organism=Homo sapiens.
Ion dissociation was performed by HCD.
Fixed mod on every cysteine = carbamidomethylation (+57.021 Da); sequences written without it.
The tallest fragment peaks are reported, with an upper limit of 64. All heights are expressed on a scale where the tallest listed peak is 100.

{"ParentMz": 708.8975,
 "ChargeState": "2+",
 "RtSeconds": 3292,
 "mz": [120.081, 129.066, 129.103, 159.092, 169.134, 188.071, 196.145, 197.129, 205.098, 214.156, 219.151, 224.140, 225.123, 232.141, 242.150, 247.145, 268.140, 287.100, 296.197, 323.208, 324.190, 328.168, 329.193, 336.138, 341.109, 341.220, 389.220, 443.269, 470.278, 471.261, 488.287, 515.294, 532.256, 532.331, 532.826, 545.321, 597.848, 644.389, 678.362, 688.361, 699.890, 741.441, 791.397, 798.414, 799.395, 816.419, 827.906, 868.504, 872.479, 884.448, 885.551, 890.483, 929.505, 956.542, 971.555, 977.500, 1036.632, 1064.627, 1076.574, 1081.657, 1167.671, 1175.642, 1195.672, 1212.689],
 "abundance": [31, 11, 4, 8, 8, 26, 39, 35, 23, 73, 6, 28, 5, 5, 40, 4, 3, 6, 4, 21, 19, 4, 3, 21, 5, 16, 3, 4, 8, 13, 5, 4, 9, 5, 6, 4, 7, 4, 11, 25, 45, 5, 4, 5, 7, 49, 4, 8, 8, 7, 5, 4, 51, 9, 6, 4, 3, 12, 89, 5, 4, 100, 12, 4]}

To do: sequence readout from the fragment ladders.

The precursor at m/z 708.8975, charge 2+, has a neutral mass of 1415.780 Da.

y fragments, read from the C-terminus, starting with one water and one proton (19.018):
y1 205.098: +186.080 = W
y2 336.138: +131.040 = M
y4 532.256: +196.118 = a gap that could be P + V
y5 688.361: +156.105 = R
y6 816.419: +128.058 = Q
y7 929.505: +113.086 = L/I
y8 1076.574: +147.069 = F
y9 1175.642: +99.068 = V
Subtract the last y ion from the whole peptide (MH+): 241.15 = a gap that could be L/I + Q

b fragments, read from the N-terminus, starting with one proton (1.007):
b2 242.150: +241.143 = a gap that could be L/I + Q
b3 341.220: +99.070 = V
b4 488.287: +147.067 = F
b 1081.657: +593.370 = an open gap
b 1212.689: +131.032 = M
Mass difference, last b ion to MH+ minus H2O: 186.09 = W

The steps fix <241.143>VFLQR<196.118>MW, where a mass stands for residues that they leave open. Mass does not tell L from I, so L stands for either.

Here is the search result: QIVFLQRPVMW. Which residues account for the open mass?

241.143 Da is QI, whose residues add up to 241.143.
196.118 Da is PV, whose residues add up to 196.121.
Calculated mass 1415.775 Da; observed 1415.780 Da.

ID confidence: 99%
Fragment assignments: 1175.642 = y9; 1076.574 = y8; 214.156 = a2; 929.505 = y7; 816.419 = y6; 699.890 = p-H2O^2; 242.150 = b2; 197.129 = internal-PV; 120.081 = imm F; 224.140 = b2-H2O; 688.361 = y5; 205.098 = y1; 323.208 = b3-H2O; 336.138 = y2; 324.190 = b3-NH3; 341.220 = b3; 471.261 = b4-NH3; 1195.672 = b10-NH3; 1064.627 = b9-NH3; 532.256 = y4; 169.134 = internal-PV-CO; 868.504 = b7-NH3; 159.092 = imm W; 470.278 = b4-H2O; 597.848 = b10-H2O^2; 799.395 = y6-NH3; 219.151 = internal-VF-CO; 488.287 = b4; 1081.657 = b9; 225.123 = b2-NH3; 247.145 = internal-VF; 1212.689 = b10; 443.269 = b7^2; 328.168 = internal-PVM; 545.321 = internal-FLQR; 389.220 = internal-FLQ